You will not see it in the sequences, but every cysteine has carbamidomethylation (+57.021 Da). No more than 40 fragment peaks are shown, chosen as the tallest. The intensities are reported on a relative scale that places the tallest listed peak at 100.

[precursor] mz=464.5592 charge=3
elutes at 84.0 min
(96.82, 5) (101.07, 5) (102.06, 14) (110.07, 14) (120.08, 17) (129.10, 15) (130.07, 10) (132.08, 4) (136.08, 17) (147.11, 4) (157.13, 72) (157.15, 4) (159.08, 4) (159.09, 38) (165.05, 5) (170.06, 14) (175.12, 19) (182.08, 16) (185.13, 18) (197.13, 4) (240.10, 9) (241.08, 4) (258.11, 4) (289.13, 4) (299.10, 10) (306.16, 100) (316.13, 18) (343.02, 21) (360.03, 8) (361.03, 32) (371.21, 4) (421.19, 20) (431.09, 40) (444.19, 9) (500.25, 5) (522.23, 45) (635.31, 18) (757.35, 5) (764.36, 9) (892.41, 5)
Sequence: AIWEQELTDMR (prob. 99%)
Molecular formula: C60H94N16O20S
Matched intensity: 63%
Source protein: Aspartate aminotransferase (aspC, P00509)
Position in protein: 305-315
Order not shown by the fragments: A1-I2
Labelled peaks: 101.07 -> immonium Q, 102.06 -> immonium E, 157.13 -> a2, 159.09 -> immonium W, 175.12 -> y1, 185.13 -> b2, 240.10 -> int(EQ-H2O), 258.11 -> int(EQ), 289.13 -> y2-NH3, 306.16 -> y2, 316.13 -> int(WE), 371.21 -> b3, 421.19 -> y3, 444.19 -> int(WEQ), 500.25 -> b4, 522.23 -> y4, 635.31 -> y5, 757.35 -> b6, 764.36 -> y6, 892.41 -> y7

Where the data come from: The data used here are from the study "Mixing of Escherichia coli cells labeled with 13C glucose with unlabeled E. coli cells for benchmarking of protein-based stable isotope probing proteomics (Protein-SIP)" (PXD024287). organism=Escherichia coli. Sample details: strain: K-12; material: cell pellet; medium: M9 minimal medium with glucose. The protease here was trypsin. Measured on Q Exactive Plus (HCD).